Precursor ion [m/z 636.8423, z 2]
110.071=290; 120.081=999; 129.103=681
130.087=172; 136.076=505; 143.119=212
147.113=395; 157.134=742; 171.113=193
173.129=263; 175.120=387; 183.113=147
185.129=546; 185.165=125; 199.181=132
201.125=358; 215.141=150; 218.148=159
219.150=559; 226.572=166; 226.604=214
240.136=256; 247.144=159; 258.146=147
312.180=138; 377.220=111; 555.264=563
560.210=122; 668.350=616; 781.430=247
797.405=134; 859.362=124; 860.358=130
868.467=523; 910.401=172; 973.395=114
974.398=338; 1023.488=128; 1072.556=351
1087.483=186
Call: VTGFSIIGGEHR
Probability correct: 99%
Also possible: -
Formula: C56H89N17O17
Monoisotopic mass: 1271.6622 Da
Intensity explained: 48%
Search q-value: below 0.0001
Neutral mass: 1271.670 Da
Annotation:
imm. F 120.081
y6 668.350
y5 555.264
y8 868.467
y1 175.120
b2 201.125
y10 1072.556
imm. H 110.071
a2 173.129
b3-H2O 240.136
y7 781.430
int. IG-CO 143.119
int. IG 171.113
b2-H2O 183.113
b3 258.146
y2 312.180

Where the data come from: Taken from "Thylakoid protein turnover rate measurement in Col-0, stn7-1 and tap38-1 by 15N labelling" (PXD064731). The sample is from Arabidopsis thaliana. Sample details: strain: Col-0; genotype: wild type; treatment: 15N metabolic labelling. Proteins were cut into peptides with trypsin. Mass spectrometer: Orbitrap Exploris 240. Fragmentation method: HCD.